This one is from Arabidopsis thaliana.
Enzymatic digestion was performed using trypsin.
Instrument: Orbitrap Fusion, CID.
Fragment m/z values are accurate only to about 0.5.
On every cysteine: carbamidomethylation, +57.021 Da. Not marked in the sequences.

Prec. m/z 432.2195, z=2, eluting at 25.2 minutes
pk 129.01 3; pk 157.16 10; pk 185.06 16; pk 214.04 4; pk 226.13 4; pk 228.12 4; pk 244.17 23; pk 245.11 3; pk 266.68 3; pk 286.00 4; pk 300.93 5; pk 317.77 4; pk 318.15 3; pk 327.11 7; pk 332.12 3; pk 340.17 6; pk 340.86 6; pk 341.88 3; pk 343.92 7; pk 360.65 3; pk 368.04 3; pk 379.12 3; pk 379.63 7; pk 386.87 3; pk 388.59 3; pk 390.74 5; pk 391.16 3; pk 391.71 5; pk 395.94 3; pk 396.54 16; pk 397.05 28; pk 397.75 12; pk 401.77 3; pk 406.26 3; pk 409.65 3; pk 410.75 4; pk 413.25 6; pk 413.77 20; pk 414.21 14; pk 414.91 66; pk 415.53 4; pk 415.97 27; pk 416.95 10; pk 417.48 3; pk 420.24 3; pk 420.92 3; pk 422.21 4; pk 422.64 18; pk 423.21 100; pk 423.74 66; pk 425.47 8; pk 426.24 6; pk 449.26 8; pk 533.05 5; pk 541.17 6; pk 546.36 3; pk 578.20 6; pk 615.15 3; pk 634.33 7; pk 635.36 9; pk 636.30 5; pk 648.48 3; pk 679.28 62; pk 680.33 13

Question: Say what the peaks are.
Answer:
318.15	y3+
449.26	y4+
578.20	y5+
679.28	y6+
185.06	b2+
129.01	y1-H2O+
157.16	a2+
397.05	y7++ or b4-H2O+
423.21	parent-H2O++
680.33	y6+ iso1

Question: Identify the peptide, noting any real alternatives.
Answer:
1. AITEMNGK, probable

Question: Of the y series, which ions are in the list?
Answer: y3, y4, y5 and y6.

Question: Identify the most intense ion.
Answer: The ion at m/z 423.21 is parent-H2O++, corresponding to the whole peptide after loss of water.

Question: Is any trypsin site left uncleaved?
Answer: It has none.

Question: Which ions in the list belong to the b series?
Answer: b2.